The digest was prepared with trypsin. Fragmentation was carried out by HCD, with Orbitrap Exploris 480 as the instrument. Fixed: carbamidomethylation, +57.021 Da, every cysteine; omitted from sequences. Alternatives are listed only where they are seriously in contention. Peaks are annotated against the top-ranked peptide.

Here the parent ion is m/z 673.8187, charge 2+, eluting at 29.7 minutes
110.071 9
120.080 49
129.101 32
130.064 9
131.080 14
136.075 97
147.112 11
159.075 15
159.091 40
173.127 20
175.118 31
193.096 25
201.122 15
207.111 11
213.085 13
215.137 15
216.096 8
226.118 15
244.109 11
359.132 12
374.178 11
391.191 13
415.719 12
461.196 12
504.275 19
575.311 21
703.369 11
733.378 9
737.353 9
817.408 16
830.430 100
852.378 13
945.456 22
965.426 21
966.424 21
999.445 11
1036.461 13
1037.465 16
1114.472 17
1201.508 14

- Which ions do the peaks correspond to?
  175.118 = y1, 733.378 = y7, 830.430 = y8, 415.719 = y8++, 945.456 = y9, 159.075 = b2, 216.096 = b3, 131.080 = a2, 359.132 = internal-GWD, 159.091 = imm(W)

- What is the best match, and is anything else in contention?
  SAGWDPGSDSIVR (confidence 99%)